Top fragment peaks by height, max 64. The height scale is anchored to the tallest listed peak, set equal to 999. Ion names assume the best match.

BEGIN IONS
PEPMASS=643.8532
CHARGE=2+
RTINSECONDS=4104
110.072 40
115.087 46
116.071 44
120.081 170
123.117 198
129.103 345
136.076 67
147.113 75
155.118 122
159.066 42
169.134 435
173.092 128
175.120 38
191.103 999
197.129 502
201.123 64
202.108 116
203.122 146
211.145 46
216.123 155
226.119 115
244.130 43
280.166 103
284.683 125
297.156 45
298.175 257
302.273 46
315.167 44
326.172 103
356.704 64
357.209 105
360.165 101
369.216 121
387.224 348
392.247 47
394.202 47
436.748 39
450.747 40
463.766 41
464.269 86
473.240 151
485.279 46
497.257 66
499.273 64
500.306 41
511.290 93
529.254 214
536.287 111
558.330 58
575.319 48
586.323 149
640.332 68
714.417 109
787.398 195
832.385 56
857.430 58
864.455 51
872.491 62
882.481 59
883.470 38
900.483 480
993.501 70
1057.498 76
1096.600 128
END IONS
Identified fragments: 120.081 -> Imm-F; 173.092 -> y2-H2O; 191.103 -> y2; 280.166 -> internal PVT-H2O; 297.156 -> b3-H2O; 298.175 -> internal PVT; 315.167 -> b3; 326.172 -> internal PVE; 369.216 -> y4-H2O; 387.224 -> y4; 394.202 -> b7++; 450.747 -> b8++; 473.240 -> internal PVEF; 499.273 -> b9++; 500.306 -> y5; 511.290 -> b5; 586.323 -> internal PVEFL; 640.332 -> b6; 787.398 -> b7; 872.491 -> a8; 882.481 -> b8-H2O; 883.470 -> b8-NH3; 900.483 -> b8; 1096.600 -> b10
Matches:
1) ADKPVEFLPVTA - 0.99
PTMs: none | Formula: C60H95N13O18 | Calculated mass: 1285.6918 Da | Mass error: +0.0 ppm | Intensity explained: 48% | Cleavages seen: 7 of 11 | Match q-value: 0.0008 | Taxon: Ectocarpus siliculosus | Specificity: one end was not made by the enzyme

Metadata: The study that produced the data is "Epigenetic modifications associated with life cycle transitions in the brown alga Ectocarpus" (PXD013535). Species sampled: Ectocarpus siliculosus. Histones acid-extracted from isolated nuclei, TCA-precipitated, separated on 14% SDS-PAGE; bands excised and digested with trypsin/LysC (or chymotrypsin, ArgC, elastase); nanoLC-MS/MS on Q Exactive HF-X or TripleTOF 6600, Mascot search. The sample: strain: Ec32; material: histones from isolated nuclei; extract: acid-extracted histones, SDS-PAGE gel band, protease digest. Cleavage enzyme: trypsin. Spectra from Q Exactive HF-X, fragmentation method HCD.